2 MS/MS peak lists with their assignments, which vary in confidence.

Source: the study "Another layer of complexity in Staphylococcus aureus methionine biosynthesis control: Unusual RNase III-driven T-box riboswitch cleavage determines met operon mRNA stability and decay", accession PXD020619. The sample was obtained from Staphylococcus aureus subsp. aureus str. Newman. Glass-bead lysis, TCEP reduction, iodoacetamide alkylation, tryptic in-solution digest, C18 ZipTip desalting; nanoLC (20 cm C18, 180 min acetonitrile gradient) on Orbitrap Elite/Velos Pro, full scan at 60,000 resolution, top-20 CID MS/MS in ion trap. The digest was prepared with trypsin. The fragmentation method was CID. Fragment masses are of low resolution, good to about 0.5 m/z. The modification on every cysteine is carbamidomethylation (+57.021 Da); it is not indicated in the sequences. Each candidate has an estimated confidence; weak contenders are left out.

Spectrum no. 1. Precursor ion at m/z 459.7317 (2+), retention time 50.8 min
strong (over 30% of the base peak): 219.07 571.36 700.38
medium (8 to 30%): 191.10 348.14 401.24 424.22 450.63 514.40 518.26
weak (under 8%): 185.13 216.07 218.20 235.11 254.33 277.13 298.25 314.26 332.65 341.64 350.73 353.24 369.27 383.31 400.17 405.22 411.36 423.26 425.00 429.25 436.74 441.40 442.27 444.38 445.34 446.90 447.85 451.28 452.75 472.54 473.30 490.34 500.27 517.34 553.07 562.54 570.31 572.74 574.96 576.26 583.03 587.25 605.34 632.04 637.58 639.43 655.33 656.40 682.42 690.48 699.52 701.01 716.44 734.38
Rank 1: AFEGLSER(+10)
P(correct): 99%
Alternative assignments: none found
Modifications: a heavy SILAC label on R8
Organism: Staphylococcus aureus
Fragment matches: 314.26: y2, 401.24: y3, 514.40: y4, 571.36: y5, 700.38: y6, 350.73: y6++, 424.22: y7++, 219.07: b2, 348.14: b3, 405.22: b4, 518.26: b5, 605.34: b6, 682.42: y6-H2O, 500.27: b5-H2O, 191.10: a2, 490.34: a5, 450.63: precursor-H2O++

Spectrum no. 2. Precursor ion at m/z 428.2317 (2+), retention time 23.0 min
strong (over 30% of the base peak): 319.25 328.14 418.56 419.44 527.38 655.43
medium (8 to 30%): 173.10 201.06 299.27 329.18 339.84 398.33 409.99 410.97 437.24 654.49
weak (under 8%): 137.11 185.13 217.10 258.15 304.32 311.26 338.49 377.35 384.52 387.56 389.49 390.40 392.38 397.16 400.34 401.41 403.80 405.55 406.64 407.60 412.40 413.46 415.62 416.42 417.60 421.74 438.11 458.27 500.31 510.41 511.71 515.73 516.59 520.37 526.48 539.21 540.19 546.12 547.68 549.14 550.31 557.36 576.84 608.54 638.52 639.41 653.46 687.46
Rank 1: SLQEVNR(+10)
P(correct): 50%
Alternative assignments: SIQEVNR(+10) (prob. 50%)
The I/L forms fit the peaks equally well.
Fragment matches for the first candidate: 185.13: y1, 299.27: y2, 398.33: y3, 527.38: y4, 655.43: y5, 328.14: y5++, 201.06: b2, 458.27: b4, 557.36: b5, 319.25: y5-H2O++, 311.26: b3-H2O, 653.46: b6-H2O, 654.49: b6-NH3, 173.10: a2, 419.44: precursor-H2O++